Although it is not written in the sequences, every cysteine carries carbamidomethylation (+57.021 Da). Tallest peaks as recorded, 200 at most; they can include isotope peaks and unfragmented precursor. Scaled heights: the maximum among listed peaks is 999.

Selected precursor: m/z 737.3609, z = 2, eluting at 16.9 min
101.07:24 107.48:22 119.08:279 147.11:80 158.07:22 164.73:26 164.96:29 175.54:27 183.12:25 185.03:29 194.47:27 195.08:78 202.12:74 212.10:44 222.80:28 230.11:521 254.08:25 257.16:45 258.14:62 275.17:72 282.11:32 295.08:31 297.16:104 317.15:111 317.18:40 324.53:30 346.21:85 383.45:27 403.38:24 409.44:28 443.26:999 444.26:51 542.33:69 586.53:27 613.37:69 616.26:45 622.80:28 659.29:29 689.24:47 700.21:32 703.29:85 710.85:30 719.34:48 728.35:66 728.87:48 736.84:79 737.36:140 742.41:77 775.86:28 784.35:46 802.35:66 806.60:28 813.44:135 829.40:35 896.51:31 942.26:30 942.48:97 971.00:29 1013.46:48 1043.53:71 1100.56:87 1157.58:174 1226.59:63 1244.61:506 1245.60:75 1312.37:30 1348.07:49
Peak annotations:
| m/z | ion |
|---|---|
| 101.07 | imm Q |
| 147.11 | y(1) |
| 202.12 | a(2) |
| 212.10 | b(2)-H2O |
| 230.11 | b(2) |
| 258.14 | y(2)-NH3 |
| 275.17 | y(2) |
| 297.16 | internal-PAQ |
| 317.15 | b(3) |
| 346.21 | y(3) |
| 443.26 | y(4) |
| 444.26 | y(4) 13C |
| 542.33 | y(5) |
| 613.37 | y(6) |
| 622.80 | y(13)^2 |
| 728.35 | precursor-H2O^2 |
| 737.36 | precursor^2 |
| 742.41 | y(7) |
| 813.44 | y(8) |
| 942.48 | y(9) |
| 1013.46 | b(11)-H2O |
| 1043.53 | y(10) |
| 1100.56 | y(11) |
| 1157.58 | y(12) |
| 1226.59 | y(13)-H2O |
| 1244.61 | y(13) |
Suggested sequence: TQSGGTEAEAVPAQK, 99%
Modifications: none | Precursor mass error: -2.3 ppm | Bond coverage: 13 of 14

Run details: The sample under study is from Homo sapiens. Fragment ions were generated by HCD.